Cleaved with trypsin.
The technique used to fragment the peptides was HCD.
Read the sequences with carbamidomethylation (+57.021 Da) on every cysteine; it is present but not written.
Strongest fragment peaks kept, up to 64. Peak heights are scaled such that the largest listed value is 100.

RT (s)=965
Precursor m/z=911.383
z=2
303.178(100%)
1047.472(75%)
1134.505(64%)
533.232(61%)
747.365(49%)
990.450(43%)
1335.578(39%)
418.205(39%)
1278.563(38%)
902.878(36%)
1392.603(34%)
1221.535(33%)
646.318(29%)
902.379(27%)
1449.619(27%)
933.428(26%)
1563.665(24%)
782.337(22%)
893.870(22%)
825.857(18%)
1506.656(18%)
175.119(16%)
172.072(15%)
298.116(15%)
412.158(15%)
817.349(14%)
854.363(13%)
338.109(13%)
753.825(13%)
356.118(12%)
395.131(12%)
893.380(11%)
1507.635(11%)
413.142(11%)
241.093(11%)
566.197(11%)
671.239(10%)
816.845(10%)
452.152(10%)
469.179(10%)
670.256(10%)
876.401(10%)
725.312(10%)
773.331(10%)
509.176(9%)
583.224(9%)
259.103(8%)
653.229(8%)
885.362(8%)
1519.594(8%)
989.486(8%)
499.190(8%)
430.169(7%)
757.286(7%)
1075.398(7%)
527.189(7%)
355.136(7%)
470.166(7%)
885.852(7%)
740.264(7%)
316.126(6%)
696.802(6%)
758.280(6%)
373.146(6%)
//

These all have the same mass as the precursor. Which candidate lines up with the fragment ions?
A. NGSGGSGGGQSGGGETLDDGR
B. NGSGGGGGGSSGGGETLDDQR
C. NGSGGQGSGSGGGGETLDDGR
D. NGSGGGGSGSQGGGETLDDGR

Candidate B: NGSGGGGGGSSGGGETLDDQR. b and y ions matched to peaks: 13 for A, 31 for B, 13 for C and 17 for D.

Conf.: almost certain
Annotated peaks: 175.119 (y(1)), 303.178 (y(2)), 418.205 (y(3)), 533.232 (y(4)), 646.318 (y(5)), 747.365 (y(6)), 876.401 (y(7)), 933.428 (y(8)), 990.450 (y(9)), 1047.472 (y(10)), 1134.505 (y(11)), 1221.535 (y(12)), 1278.563 (y(13)), 1335.578 (y(14)), 1392.603 (y(15)), 696.802 (y(15)^2), 1449.619 (y(16)), 725.312 (y(16)^2), 1506.656 (y(17)), 753.825 (y(17)^2), 1563.665 (y(18)), 782.337 (y(18)^2), 825.857 (y(19)^2), 854.363 (y(20)^2), 172.072 (b(2)), 259.103 (b(3)), 316.126 (b(4)), 373.146 (b(5)), 430.169 (b(6)), 1075.398 (b(15)), 1519.594 (b(19)), 773.331 (y(18)-18^2), 816.845 (y(19)-18^2), 241.093 (b(3)-18), 298.116 (b(4)-18), 355.136 (b(5)-18), 356.118 (b(5)-17), 412.158 (b(6)-18), 413.142 (b(6)-17), 469.179 (b(7)-18), 470.166 (b(7)-17), 527.189 (b(8)-17), 583.224 (b(9)-18), 670.256 (b(10)-18), 671.239 (b(10)-17), 757.286 (b(11)-18), 902.379 (precursor-18^2), 902.878 (precursor-17^2), 817.349 (y(19)-18^2 iso1)